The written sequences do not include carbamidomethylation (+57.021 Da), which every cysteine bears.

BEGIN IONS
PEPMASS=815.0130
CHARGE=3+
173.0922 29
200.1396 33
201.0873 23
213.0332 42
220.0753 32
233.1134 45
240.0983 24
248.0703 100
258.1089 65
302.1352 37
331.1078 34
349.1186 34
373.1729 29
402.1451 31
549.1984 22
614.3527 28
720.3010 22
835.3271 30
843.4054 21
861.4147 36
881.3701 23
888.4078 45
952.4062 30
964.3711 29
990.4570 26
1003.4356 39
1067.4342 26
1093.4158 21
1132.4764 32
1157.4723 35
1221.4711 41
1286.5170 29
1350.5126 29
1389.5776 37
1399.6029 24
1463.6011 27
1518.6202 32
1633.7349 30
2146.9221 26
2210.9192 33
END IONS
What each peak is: 233.1134 [y2], 881.3701 [y7], 952.4062 [y8], 1067.4342 [y9], 248.0703 [b2], 349.1186 [b3], 549.1984 [b5], 861.4147 [b8], 990.4570 [b9], 2210.9192 [b20], 888.4078 [y8-CH4SO], 1132.4764 [y10-CH4SO], 1389.5776 [y13-CH4SO], 1518.6202 [y14-CH4SO], 1003.4356 [y18-H2O^2+], 331.1078 [b3-H2O], 402.1451 [b4-H2O], 843.4054 [b8-H2O], 2146.9221 [b20-CH4SO], 220.0753 [a2], 240.0983 [int(EGA-H2O)], 258.1089 [int(EGA)], 302.1352 [int(TAE)], 373.1729 [int(TAEA)]
Candidate: SCTAEAKIEGAEEDASRM[Oxidation]EEVD
Assignment confidence: 90%
Mods: oxidation on M18 | Chemical formula: C95H155N27O44S2 | Calculated mass: 2442.0163 Da | Mass error: +0.4 ppm | Explained intensity: 65% | Backbone bonds with an ion: 9 of 21 | From protein: Heat shock protein 90 (hsp-90, Q18688) | Location: 681-702 | Observed mass: 2442.017 Da

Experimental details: The sample was taken from Caenorhabditis elegans. Conditions of this sample: strain: syp-4::ha(ie29); gfp::cosa-1(meIs8); genotype: HA-tagged SYP-4, GFP-tagged COSA-1; material: meiotic nuclei from germline; time: young adult (48 hours after L1); medium: peptone-enriched nematode growth medium with E. coli OP50; treatment: bait: anti-HA antibody (SYP-4::HA); extract: anti-HA immunoprecipitation, in-gel digestion. The peptides result from digestion with chymotrypsin.